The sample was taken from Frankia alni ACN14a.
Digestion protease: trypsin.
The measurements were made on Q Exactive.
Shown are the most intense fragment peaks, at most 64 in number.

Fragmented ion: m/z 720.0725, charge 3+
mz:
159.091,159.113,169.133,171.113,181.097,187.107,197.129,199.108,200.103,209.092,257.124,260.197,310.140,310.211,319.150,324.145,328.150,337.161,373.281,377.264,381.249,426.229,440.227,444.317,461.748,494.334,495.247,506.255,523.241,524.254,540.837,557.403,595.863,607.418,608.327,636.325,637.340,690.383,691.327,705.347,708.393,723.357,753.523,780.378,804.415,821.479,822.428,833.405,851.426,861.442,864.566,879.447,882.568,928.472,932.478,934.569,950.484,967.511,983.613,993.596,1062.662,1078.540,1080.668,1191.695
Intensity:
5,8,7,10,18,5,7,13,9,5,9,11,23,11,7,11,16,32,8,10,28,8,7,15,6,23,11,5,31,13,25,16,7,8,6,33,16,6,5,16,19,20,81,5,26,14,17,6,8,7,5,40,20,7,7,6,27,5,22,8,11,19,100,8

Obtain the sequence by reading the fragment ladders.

The precursor is at m/z 720.0725, its charge is 3+, and its neutral mass is 2157.196 Da.

From the C-terminus, the y series, with water plus one proton (19.018) as its origin:
y2 260.197: +241.179 = a gap (could be K + L/I, in either order)
y3 373.281: +113.084 = L/I
y4 444.317: +71.036 = A
y5 557.403: +113.086 = L/I
y7 753.523: +196.120 = a gap (could be P + V, in either order)
y8 882.568: +129.045 = E
y9 983.613: +101.045 = T
y10 1080.668: +97.055 = P
From the last y ion up to MH+: 1077.53 = residues left unassigned

b series, N-terminal end first, starting from the mass of a proton (1.007):
b2 200.103: +199.096 = a gap (could be A + Q, in either order)
b3 337.161: +137.058 = H
b4 523.241: +186.080 = W
b5 636.325: +113.084 = L/I
b6 723.357: +87.032 = S
b7 822.428: +99.071 = V
b8 879.447: +57.019 = G
b9 950.484: +71.037 = A
b10 1078.540: +128.056 = Q

Partial sequence: <gap 199.096>HWLSVGAQPTE<gap 196.120>LAL<gap 241.179>. L is written for L/I.

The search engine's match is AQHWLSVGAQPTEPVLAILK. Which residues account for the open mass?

199.096: AQ, 199.096 by calculation
196.120: PV, 196.121 by calculation
241.179: LK, 241.179 by calculation
Calculated mass 2157.195 Da; observed 2157.196 Da.

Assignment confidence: 99%
Ion assignments:
159.091,W immonium
159.113,int. SV-CO
169.133,int. PV-CO
171.113,int. PT-CO
181.097,int. PT-H2O
187.107,int. SV
197.129,int. PV
199.108,int. PT
200.103,b2+
257.124,int. GAQ
260.197,y2+
310.140,int. PTE-H2O
310.211,int. PVL
319.150,b3-H2O+
324.145,int. HW
328.150,int. PTE
337.161,b3+
373.281,y3+
377.264,y7++
381.249,int. PVLA
440.227,b8++
444.317,y4+
494.334,int. PVLAI
495.247,a4+
523.241,b4+
540.837,y10++
557.403,y5+
595.863,y11-H2O++
607.418,int. PVLAIL
608.327,a5+
636.325,b5+
705.347,b6-H2O+
723.357,b6+
753.523,y7+
804.415,b7-H2O+
822.428,b7+
861.442,b8-H2O+
879.447,b8+
882.568,y8+
932.478,b9-H2O+
950.484,b9+
983.613,y9+
1062.662,y10-H2O+
1078.540,b10+
1080.668,y10+
1191.695,y11-NH3+